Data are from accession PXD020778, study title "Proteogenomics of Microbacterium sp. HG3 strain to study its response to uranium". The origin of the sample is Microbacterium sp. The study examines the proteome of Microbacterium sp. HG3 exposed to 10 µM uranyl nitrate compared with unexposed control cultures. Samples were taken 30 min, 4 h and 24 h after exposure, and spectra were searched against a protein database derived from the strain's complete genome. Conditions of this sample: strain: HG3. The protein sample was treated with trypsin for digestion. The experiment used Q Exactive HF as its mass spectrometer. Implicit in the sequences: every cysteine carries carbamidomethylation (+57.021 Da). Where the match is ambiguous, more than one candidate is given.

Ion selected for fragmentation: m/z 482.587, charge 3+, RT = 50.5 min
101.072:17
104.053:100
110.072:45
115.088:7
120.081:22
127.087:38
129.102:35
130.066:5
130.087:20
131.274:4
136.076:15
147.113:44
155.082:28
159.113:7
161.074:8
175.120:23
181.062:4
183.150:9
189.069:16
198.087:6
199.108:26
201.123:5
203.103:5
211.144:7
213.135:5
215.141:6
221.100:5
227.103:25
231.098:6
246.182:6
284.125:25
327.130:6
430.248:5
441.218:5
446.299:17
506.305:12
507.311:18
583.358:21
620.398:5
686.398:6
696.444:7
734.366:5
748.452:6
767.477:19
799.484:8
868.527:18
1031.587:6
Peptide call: MGPEYTALHSLVK - 99%
Elemental formula: C65H104N16O19S | Share of listed intensity explained: 72% | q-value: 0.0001 | Protein: Lipoyl synthase (lipA, A0AAD3X4S4)
Peak identities: 104.053: immonium M; 110.072: immonium H; 147.113: y1; 127.087: internal GP-CO; 129.102: y1-H2O; 155.082: internal GP; 199.108: internal PE-CO; 227.103: internal PE; 284.125: internal GPE; 583.358: y5; 130.087: y1-NH3; 767.477: y7; 868.527: y8; 446.299: y4; 189.069: b2; 136.076: immonium Y; 161.074: a2; 696.444: y6; 246.182: y2; 215.141: y4-NH3(2+); 1031.587: y9; 201.123: internal SL